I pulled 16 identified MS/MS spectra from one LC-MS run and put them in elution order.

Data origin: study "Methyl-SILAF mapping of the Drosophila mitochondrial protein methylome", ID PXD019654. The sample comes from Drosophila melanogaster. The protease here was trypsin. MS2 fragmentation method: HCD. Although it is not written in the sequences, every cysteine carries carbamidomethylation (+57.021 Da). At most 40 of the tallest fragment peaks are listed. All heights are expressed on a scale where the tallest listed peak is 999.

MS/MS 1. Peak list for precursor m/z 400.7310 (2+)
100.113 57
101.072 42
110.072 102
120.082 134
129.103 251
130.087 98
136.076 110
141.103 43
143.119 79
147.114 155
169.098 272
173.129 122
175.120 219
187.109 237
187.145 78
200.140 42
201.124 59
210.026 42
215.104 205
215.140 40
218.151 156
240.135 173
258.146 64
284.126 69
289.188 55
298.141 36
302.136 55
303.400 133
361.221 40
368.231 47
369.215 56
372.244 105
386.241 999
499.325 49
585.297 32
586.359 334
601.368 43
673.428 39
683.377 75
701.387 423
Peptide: VDSIPAAK, 99%
PTMs: none
Fragment ions: y1 = 147.11 | y2 = 218.15 | y3 = 289.19 | y4 = 386.24 | y5 = 499.33 | y6 = 586.36 | y7 = 701.39 | b2 = 215.10 | b3 = 302.14 | y1-H2O = 129.10 | y1-NH3 = 130.09 | y2-H2O = 200.14 | y2-NH3 = 201.12 | y4-H2O = 368.23 | y4-NH3 = 369.22 | y7-H2O = 683.38 | b3-H2O = 284.13 | a2 = 187.11 | int(PA-CO) = 141.10 | int(PA) = 169.10 | int(PAA) = 240.14

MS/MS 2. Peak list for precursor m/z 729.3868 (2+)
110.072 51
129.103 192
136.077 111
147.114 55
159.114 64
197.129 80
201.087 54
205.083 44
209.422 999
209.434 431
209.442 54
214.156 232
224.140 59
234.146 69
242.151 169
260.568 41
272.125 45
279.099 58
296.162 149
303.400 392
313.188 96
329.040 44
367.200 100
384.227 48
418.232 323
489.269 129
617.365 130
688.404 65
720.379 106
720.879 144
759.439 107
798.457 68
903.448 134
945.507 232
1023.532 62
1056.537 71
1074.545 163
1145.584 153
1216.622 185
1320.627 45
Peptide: QLAAEGEAAKAPSSK, 99%
PTMs: none
Fragment ions: y1 = 147.11 | y2 = 234.15 | y4 = 418.23 | y5 = 489.27 | y6 = 617.37 | y7 = 688.40 | y8 = 759.44 | y10 = 945.51 | y11 = 1074.55 | y12 = 1145.58 | y13 = 1216.62 | b2 = 242.15 | b3 = 313.19 | b4 = 384.23 | y1-H2O = 129.10 | y11-H2O = 1056.54 | b2-H2O = 224.14 | b3-NH3 = 296.16 | b4-NH3 = 367.20 | a2 = 214.16 | prec-H2O^2 = 720.38 | prec-NH3^2 = 720.88 | int(AE) = 201.09 | int(AAE) = 272.13

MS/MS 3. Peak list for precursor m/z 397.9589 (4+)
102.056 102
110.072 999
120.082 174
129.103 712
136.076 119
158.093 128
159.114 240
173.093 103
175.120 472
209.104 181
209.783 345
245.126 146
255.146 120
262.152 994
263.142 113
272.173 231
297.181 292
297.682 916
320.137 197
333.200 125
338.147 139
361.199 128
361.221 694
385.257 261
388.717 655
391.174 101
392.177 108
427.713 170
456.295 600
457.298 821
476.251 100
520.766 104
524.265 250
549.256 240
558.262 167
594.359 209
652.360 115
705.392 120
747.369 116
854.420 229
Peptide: KFEAAEAHSSGLVSR, 99%
PTMs: none
Fragment ions: y1 = 175.12 | y2 = 262.15 | y3 = 361.22 | y7 = 705.39 | b4 = 476.25 | b7 = 747.37 | b11^2 = 558.26 | y1-NH3 = 158.09 | y2-NH3 = 245.13 | y4-H2O = 456.30 | b11-H2O^2 = 549.26 | int(AH) = 209.10 | int(EAH-H2O) = 320.14 | int(EAH) = 338.15 | imm E = 102.06 | imm H = 110.07 | imm F = 120.08

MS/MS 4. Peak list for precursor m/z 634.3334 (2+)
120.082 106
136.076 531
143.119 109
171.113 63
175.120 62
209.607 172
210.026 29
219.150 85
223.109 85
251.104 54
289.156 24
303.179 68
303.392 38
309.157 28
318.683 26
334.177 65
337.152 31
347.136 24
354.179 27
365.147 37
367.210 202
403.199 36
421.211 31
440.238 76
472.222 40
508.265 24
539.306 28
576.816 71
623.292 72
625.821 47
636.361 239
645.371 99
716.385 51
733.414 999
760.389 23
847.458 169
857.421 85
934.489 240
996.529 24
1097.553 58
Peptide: GLYSNPPVHGAR, 99%
PTMs: none
Fragment ions: y1 = 175.12 | y3 = 303.18 | y4 = 440.24 | y5 = 539.31 | y6 = 636.36 | y6^2 = 318.68 | y7 = 733.41 | y7^2 = 367.21 | y8 = 847.46 | y9 = 934.49 | y10 = 1097.55 | b2 = 171.11 | b3 = 334.18 | b4 = 421.21 | y7-NH3 = 716.39 | b4-H2O = 403.20 | a2 = 143.12 | prec-NH3^2 = 625.82 | int(YS-CO) = 223.11 | int(YS) = 251.10 | int(NPP) = 309.16 | int(YSN-H2O) = 347.14 | int(YSN) = 365.15 | imm Y = 136.08

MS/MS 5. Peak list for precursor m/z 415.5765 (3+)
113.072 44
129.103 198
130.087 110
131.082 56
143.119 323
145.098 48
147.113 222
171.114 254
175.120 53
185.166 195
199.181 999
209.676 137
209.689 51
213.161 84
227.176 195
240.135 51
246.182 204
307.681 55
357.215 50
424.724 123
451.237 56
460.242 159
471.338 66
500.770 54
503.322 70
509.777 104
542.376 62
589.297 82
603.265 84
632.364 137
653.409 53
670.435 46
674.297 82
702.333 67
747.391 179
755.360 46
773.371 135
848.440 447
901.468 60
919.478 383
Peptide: LIVATDEKEVK, 99%
PTMs: none
Fragment ions: y1 = 147.11 | y2 = 246.18 | y4 = 503.32 | y5 = 632.36 | y6 = 747.39 | y7 = 848.44 | y7^2 = 424.72 | y8 = 919.48 | y8^2 = 460.24 | y9^2 = 509.78 | b2 = 227.18 | y1-H2O = 129.10 | y1-NH3 = 130.09 | y3-H2O = 357.22 | y5-H2O^2 = 307.68 | y8-H2O = 901.47 | y8-H2O^2 = 451.24 | y9-H2O^2 = 500.77 | a2 = 199.18 | int(VA-CO) = 143.12 | int(VA) = 171.11 | int(IV-CO) = 185.17 | int(IV) = 213.16

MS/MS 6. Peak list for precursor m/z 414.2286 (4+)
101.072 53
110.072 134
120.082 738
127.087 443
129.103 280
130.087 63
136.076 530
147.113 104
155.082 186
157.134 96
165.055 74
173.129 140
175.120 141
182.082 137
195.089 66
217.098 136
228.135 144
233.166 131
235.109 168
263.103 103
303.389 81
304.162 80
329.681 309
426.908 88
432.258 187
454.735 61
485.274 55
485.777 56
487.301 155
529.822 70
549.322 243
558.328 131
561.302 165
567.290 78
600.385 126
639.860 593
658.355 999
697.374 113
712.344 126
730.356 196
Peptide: LFDPERPVRPHKY, 90%
PTMs: none
Fragment ions: y1 = 182.08 | y10^2 = 639.86 | y10^3 = 426.91 | y11^2 = 697.37 | a2 = 233.17 | imm H = 110.07 | imm F = 120.08 | imm Y = 136.08

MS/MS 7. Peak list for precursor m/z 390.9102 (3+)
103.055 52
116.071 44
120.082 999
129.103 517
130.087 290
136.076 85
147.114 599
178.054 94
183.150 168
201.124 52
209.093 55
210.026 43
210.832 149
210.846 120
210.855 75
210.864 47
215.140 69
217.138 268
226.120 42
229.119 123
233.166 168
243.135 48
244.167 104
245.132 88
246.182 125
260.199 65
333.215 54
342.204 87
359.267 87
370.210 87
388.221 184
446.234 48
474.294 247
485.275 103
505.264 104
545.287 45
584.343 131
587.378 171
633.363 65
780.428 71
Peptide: STKAPVIDLVK, 99%
PTMs: none
Fragment ions: y1 = 147.11 | y2 = 246.18 | y3 = 359.27 | y4 = 474.29 | y5 = 587.38 | b4 = 388.22 | b5 = 485.28 | b6 = 584.34 | y1-H2O = 129.10 | y1-NH3 = 130.09 | b4-H2O = 370.21 | int(IDL) = 342.20
Probably co-isolated: FLEFKGDSVK/3 at m/z 390.55, with y3 = 333.22 | y5 = 505.26 | y6 = 633.36 | y7 = 780.43

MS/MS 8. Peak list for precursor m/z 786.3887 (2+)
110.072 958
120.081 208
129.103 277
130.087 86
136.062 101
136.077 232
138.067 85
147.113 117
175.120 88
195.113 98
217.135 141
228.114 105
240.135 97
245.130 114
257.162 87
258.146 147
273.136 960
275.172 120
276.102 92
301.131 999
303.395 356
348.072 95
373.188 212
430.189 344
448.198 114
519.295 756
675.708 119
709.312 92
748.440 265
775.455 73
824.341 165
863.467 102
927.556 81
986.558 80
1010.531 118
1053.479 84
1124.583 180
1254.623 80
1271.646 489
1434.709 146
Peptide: HYFNFDTKPFQK, 99%
PTMs: none
Fragment ions: y1 = 147.11 | y2 = 275.17 | y4 = 519.30 | y6 = 748.44 | y7 = 863.47 | y8 = 1010.53 | y9 = 1124.58 | y10 = 1271.65 | y11 = 1434.71 | b2 = 301.13 | b3 = 448.20 | b5 = 709.31 | b6 = 824.34 | b8 = 1053.48 | y1-H2O = 129.10 | y1-NH3 = 130.09 | y2-H2O = 257.16 | y2-NH3 = 258.15 | y10-NH3 = 1254.62 | b3-H2O = 430.19 | a2 = 273.14 | int(PF-CO) = 217.14 | int(PF) = 245.13 | int(PFQ) = 373.19 | imm H = 110.07 | imm F = 120.08 | imm Y = 136.08

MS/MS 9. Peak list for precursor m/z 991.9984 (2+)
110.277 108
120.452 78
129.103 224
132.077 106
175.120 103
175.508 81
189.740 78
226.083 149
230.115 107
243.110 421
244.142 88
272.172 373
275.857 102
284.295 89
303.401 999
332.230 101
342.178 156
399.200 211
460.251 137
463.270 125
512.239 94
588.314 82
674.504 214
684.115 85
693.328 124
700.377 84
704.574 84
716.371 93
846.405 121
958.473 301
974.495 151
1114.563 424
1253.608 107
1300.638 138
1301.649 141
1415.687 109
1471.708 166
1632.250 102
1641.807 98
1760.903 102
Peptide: NQVGLGNWGVNQQQSTPR, 99%
PTMs: none
Fragment ions: y1 = 175.12 | y2 = 272.17 | y4 = 460.25 | y5 = 588.31 | y6 = 716.37 | y8 = 958.47 | y10 = 1114.56 | y11 = 1300.64 | y13 = 1471.71 | y15 = 1641.81 | b2 = 243.11 | b3 = 342.18 | b4 = 399.20 | b2-NH3 = 226.08 | y11+i = 1301.65

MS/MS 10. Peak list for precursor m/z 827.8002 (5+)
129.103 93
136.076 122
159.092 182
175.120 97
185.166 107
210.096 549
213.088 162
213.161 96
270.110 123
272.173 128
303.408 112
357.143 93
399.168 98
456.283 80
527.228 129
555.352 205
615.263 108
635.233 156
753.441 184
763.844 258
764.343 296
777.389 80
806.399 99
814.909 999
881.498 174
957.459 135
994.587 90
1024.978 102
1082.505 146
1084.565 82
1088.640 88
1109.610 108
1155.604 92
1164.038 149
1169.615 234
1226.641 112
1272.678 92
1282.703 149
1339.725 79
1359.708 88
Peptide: VLDKVPSSVEDLPDWQYDGSSTYQAHGENSDTTLKPR, 90%
PTMs: none
Fragment ions: y1 = 175.12 | y2 = 272.17 | y14^2 = 777.39 | y19^2 = 1024.98 | y20^2 = 1082.51 | y21^2 = 1164.04 | b2 = 213.16 | b4 = 456.28 | b5 = 555.35 | b11 = 1169.62 | b12 = 1282.70 | a2 = 185.17 | int(PDW) = 399.17 | int(PDWQ) = 527.23 | int(PSSVED) = 615.26 | imm Y = 136.08 | imm W = 159.09

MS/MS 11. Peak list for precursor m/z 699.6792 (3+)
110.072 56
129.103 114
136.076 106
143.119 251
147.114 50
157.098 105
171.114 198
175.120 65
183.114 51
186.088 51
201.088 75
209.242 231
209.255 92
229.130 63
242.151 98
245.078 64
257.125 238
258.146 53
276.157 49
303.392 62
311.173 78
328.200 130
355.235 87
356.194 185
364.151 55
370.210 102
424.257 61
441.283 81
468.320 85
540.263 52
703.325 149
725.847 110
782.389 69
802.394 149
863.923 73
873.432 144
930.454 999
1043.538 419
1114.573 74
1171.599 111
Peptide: GLAEYLSYDQIDRAPEEK, 90%
PTMs: none
Fragment ions: y1 = 147.11 | y2 = 276.16 | y12^2 = 725.85 | y13^2 = 782.39 | y14^2 = 863.92 | b2 = 171.11 | b3 = 242.15 | y1-H2O = 129.10 | y2-H2O = 258.15 | y6-H2O^2 = 356.19 | a2 = 143.12 | int(AEY) = 364.15 | imm Y = 136.08

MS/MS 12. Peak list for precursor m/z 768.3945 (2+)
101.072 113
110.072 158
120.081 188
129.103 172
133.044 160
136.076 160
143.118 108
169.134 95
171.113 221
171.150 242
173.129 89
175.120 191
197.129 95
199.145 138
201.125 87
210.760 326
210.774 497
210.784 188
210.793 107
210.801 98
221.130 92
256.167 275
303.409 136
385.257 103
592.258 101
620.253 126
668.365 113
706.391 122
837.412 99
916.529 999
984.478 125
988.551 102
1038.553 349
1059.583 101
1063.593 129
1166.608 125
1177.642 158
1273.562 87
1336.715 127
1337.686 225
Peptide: TPCNFPISYAPLR, 99%
PTMs: only the fixed ones
Fragment ions: y1 = 175.12 | y3 = 385.26 | y6 = 706.39 | y8 = 916.53 | y9 = 1063.59 | y10 = 1177.64 | b5 = 620.25 | a2 = 171.11 | a5 = 592.26 | imm F = 120.08 | imm C(cam) = 133.04 | imm Y = 136.08
Probably co-isolated: VVGLQGDVVSTLGYK/2 at m/z 767.93, with b2 = 199.15 | b3 = 256.17 | y6 = 668.37 | y10 = 1038.55 | y11 = 1166.61 | y13 = 1336.72

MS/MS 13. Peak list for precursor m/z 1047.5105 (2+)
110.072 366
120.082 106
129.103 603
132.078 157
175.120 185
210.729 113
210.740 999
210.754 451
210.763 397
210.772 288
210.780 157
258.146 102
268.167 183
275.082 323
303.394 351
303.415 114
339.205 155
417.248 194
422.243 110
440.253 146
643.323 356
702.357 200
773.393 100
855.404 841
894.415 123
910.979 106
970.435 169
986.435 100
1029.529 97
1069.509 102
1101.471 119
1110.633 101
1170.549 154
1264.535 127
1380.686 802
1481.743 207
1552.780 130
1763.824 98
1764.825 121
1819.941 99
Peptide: NCPGLATPLTVDPDGTYFR, 99%
PTMs: only the fixed ones
Fragment ions: y1 = 175.12 | y5 = 643.32 | y7 = 855.40 | y8 = 970.44 | y9 = 1069.51 | y10 = 1170.55 | y12 = 1380.69 | y13 = 1481.74 | y14 = 1552.78 | y17 = 1819.94 | b2 = 275.08 | int(PGL) = 268.17 | int(PGLA) = 339.21 | int(PGLAT) = 440.25 | imm F = 120.08

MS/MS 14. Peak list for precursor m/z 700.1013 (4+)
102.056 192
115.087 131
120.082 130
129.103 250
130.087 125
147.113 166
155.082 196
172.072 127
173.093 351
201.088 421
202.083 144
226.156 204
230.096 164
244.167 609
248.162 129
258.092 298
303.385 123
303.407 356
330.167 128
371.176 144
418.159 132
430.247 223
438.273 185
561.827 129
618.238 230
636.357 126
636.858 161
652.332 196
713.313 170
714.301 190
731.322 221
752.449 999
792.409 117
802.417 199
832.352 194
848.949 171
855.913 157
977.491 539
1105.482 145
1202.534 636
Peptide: AESNTDLLPCLTMNDVRDPPKWPK, 90%
PTMs: only the fixed ones
Fragment ions: y1 = 147.11 | y2 = 244.17 | y3 = 430.25 | y6 = 752.45 | y9^2 = 561.83 | y13^2 = 792.41 | y14^2 = 848.95 | y16^2 = 977.49 | b2 = 201.09 | b6 = 618.24 | b7 = 731.32 | y1-H2O = 129.10 | y1-NH3 = 130.09 | y2-H2O = 226.16 | b7-H2O = 713.31 | b7-NH3 = 714.30 | a2 = 173.09 | int(SN) = 202.08 | int(PC-CO) = 230.10 | int(PC) = 258.09 | int(TDL) = 330.17 | int(LPC) = 371.18 | int(SNTD) = 418.16 | imm E = 102.06

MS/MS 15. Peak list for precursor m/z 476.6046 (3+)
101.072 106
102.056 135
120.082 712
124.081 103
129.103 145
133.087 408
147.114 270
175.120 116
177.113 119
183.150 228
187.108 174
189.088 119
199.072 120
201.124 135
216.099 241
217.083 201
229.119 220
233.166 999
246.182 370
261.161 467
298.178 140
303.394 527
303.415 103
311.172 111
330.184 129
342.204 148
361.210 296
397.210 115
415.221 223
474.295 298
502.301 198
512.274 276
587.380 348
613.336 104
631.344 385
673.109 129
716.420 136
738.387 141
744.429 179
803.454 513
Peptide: LDVSPISEIIDVK, 90%
PTMs: none
Fragment ions: y1 = 147.11 | y2 = 246.18 | y3 = 361.21 | y4 = 474.30 | y5 = 587.38 | y6 = 716.42 | y7 = 803.45 | b2 = 229.12 | b4 = 415.22 | b5 = 512.27 | y1-H2O = 129.10 | b4-H2O = 397.21 | a2 = 201.12 | int(SPI) = 298.18 | int(IID) = 342.20 | imm E = 102.06

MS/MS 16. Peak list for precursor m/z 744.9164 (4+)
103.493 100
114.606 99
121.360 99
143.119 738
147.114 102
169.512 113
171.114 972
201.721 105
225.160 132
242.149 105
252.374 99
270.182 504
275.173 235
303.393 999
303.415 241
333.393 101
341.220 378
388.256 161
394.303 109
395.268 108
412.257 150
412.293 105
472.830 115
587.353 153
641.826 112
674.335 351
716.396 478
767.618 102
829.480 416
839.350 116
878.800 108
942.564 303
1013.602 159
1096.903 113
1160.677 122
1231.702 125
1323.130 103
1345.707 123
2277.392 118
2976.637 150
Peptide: AVVAVAGQGAAASNHKEALAFAILEQALGAK, 90%
PTMs: none
Fragment ions: y1 = 147.11 | y3 = 275.17 | y4 = 388.26 | y6 = 587.35 | y7 = 716.40 | y8 = 829.48 | y9 = 942.56 | y10 = 1013.60 | y11 = 1160.68 | y12 = 1231.70 | b2 = 171.11 | b3 = 270.18 | b4 = 341.22 | a2 = 143.12 | prec = 2976.64 | int(AVA) = 242.15